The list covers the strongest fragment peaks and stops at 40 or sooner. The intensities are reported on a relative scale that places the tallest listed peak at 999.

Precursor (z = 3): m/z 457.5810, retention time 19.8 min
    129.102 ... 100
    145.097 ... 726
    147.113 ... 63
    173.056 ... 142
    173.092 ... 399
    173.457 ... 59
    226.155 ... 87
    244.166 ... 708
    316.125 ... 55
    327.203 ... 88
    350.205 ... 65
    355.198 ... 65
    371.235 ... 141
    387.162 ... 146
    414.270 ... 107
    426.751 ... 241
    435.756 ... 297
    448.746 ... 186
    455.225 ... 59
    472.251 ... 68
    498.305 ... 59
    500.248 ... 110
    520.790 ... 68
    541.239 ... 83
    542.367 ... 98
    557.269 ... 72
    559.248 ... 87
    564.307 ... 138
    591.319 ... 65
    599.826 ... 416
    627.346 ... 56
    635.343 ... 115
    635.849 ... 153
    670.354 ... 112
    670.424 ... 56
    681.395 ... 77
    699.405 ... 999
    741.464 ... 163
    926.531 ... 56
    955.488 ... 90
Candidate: TAASNNIPTKEPK 99%
Modifications: none
Formula: C58H99N17O21
Intensity explained: 68%
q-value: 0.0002
Source protein: DNA polymerase III subunit gamma/tau (dnaX, A0A916KM27)
Organism: Dehalococcoides mccartyi
Assigned peaks: y1+ (147.11), y2+ (244.17), y6+ (699.41), y6++ (350.21), y8+ (926.53), y9++ (520.79), y10++ (564.31), y11++ (599.83), y12++ (635.34), b2+ (173.09), b6+ (559.25), y1-H2O+ (129.10), y2-H2O+ (226.16), y3-H2O+ (355.20), y6-H2O+ (681.40), b6-H2O+ (541.24), a2+ (145.10), int. SNN (316.13), int. PTK (327.20), int. ASNN (387.16), y12++ isotope (635.85)

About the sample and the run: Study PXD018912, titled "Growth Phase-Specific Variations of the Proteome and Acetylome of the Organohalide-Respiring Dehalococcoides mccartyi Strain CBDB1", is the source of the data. Species: Dehalococcoides mccartyi CBDB1. The study examines how the proteome and the lysine acetylome of the organohalide-respiring bacterium Dehalococcoides mccartyi strain CBDB1 change across growth phases when it grows on 1,2,3-trichlorobenzene. Triplicate cultures were harvested in exponential and stationary phase. A second experiment also covered the inoculum and a control culture without electron acceptor, alongside transcript quantification of reductive dehalogenase genes. Sample details: strain: CBDB1; material: cells; medium: carbonate-buffered synthetic medium with acetate, hydrogen and 1,2,3-trichlorobenzene. Proteolysis was carried out with trypsin.